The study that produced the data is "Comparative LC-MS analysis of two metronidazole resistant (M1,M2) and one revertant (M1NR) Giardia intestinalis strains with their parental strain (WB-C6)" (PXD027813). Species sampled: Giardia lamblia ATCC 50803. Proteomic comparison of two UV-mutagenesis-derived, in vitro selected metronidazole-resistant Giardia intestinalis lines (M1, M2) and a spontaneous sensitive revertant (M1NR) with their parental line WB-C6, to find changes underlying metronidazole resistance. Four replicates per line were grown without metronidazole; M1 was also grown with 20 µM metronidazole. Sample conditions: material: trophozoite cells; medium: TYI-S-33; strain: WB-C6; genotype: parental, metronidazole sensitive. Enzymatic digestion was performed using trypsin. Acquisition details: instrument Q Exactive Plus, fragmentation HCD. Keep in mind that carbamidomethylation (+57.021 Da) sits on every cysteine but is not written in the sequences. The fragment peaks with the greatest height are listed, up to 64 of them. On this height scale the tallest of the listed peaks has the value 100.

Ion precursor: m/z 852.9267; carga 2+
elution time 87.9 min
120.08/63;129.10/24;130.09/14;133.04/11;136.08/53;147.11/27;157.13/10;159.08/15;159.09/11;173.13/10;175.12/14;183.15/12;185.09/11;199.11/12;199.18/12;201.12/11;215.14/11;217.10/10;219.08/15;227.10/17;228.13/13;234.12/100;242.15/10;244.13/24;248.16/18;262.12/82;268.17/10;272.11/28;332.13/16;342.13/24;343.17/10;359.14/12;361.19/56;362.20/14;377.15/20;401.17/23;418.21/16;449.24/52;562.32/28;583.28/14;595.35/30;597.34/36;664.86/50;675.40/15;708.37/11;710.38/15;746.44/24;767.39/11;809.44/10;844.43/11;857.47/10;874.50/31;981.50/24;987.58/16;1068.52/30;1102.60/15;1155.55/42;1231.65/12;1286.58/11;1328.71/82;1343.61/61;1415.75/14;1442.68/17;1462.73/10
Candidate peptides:
1. ASMSPEDIQALISNTK (confident, 99%)
Elemental formula: C71H121N19O27S
Theoretical neutral mass: 1703.8400 Da
Matched intensity: 42%
Cleavages seen: 13 of 15
Protein: Metalloendopeptidase (GL50803_009508, A8BNI1)
Position in protein: 538-553
Species: Giardia intestinalis
Measured neutral mass: 1703.839 Da
Peak labels: y1-H2O+ 129.10 | y1-NH3+ 130.09 | y1+ 147.11 | b2+ 159.08 | y2+ 248.16 | a3+ 262.12 | b3-H2O+ 272.11 | internal-PED 342.13 | b4-H2O+ 359.14 | b4+ 377.15 | y4+ 449.24 | y5+ 562.32 | internal-PEDIQ 583.28 | y12++ 664.86 | y6+ 675.40 | y13++ 708.37 | y7+ 746.44 | y8-NH3+ 857.47 | y8+ 874.50 | y9+ 987.58 | y10+ 1102.60 | y11+ 1231.65 | y12+ 1328.71 | y13+ 1415.75